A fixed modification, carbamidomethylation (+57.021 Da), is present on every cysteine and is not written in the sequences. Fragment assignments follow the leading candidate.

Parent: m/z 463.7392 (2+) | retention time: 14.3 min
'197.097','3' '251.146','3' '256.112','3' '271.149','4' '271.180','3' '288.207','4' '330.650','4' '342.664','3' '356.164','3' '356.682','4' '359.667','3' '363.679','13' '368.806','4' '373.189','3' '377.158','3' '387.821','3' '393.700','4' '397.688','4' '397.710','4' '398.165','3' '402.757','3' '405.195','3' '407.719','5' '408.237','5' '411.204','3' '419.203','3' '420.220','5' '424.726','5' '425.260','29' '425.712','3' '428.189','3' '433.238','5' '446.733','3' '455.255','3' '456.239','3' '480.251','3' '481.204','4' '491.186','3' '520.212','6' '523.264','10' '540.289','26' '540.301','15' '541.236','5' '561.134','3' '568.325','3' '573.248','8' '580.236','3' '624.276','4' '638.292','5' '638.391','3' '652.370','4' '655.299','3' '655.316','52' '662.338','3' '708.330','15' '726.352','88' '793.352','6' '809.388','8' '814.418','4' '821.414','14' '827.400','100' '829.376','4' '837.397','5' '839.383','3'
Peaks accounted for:
425.260,y3 +HLR
540.289,y4 +D
655.316,y5 +D
726.352,y6 +A
363.679,y6(2+)
827.400,y7 +T
408.237,y3-NH3
523.264,y4-NH3
638.292,y5-NH3
809.388,y7-H2O
405.195,y7-H2O(2+)
481.204,int. DDHL
Interpretation: VTADDHLR
ID confidence: 99%
Modifications: none; Bonds covered: 5 of 7; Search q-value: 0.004; Protein match: Succinate--CoA ligase [ADP-forming] subunit beta (sucC, B8GYZ1); Protein positions: 213-220; Measured neutral mass: 925.464 Da; Cleavage: one end was not made by the enzyme; Order taken from the database: H6-R8

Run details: In terms of species, the sample is from Caulobacter vibrioides NA1000. Conditions of this sample: strain: NA1000; material: whole cells. Protease: trypsin. The peptides were measured on timsTOF Pro.